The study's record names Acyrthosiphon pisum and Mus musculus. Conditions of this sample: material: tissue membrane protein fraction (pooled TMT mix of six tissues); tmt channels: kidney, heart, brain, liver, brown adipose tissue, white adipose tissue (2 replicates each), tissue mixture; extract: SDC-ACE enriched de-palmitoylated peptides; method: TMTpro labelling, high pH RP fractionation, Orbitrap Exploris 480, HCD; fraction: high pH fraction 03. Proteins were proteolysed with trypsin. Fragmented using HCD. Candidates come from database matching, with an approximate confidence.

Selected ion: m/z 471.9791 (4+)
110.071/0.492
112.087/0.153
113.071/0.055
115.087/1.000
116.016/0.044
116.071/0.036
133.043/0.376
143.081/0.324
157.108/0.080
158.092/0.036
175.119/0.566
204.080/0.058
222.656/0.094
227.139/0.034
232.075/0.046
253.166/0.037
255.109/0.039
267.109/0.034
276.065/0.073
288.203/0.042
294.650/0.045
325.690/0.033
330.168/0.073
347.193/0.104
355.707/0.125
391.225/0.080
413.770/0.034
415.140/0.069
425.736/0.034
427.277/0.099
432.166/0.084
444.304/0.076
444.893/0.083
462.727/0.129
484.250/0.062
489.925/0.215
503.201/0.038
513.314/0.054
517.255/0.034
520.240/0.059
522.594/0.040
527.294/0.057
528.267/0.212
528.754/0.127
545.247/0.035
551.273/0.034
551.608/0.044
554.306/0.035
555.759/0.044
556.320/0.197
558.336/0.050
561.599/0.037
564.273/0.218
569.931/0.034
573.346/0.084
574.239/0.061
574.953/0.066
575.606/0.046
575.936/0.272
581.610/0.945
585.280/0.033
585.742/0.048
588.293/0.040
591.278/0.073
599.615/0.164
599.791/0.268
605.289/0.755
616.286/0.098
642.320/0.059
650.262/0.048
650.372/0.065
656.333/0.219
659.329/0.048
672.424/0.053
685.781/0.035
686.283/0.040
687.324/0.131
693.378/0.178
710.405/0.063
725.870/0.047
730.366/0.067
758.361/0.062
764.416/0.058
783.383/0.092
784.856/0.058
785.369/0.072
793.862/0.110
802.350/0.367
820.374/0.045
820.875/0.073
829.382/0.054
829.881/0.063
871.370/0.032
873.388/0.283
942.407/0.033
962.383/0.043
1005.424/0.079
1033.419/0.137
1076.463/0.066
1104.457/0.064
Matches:
#1 AAC(cam)DRLAADC(cam)AHELRR	very high, 99%
Modified residues: carbamidomethylation on C3 and carbamidomethylation on C10
Molecular formula: C74H125N29O25S2
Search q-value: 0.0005
From protein: Dehydrogenase/reductase SDR family member 1 (Dhrs1, Q99L04)
Residues whose order the peaks leave open: D9-C10, L14-R15
Peak labels:
* 110.071 = Imm-H
* 112.087 = Imm-R-NH3
* 115.087 = a2
* 133.043 = Imm-C(cam)
* 143.081 = b2
* 157.108 = y1-H2O
* 158.092 = y1-NH3
* 175.119 = y1
* 204.080 = internal AC(cam)-CO
* 222.656 = y3 2+
* 232.075 = internal AC(cam)
* 267.109 = internal HE
* 276.065 = internal C(cam)D
* 347.193 = y5-NH3 2+
* 355.707 = y5 2+
* 391.225 = y6 2+
* 427.277 = y3-NH3
* 432.166 = internal C(cam)DR
* 444.304 = y3
* 462.727 = y7-NH3 2+
* 489.925 = y12 3+
* 503.201 = internal AC(cam)DR
* 520.240 = y8-NH3 2+
* 528.267 = y13 3+
* 528.754 = y8 2+
* 545.247 = internal C(cam)DRL
* 555.759 = y9-NH3 2+
* 556.320 = y4-NH3
* 564.273 = y9 2+
* 573.346 = y4
* 574.239 = b5
* 581.610 = y14 3+
* 591.278 = y10-NH3 2+
* 599.791 = y10 2+
* 605.289 = y15 3+
* 656.333 = y11 2+
* 659.329 = a6
* 687.324 = b6
* 693.378 = y5-NH3
* 710.405 = y5
* 725.870 = y12-NH3 2+
* 730.366 = a7
* 758.361 = b7
* 764.416 = y6-NH3
* 783.383 = y13-NH3 2+
* 1076.463 = a10
* 1104.457 = b10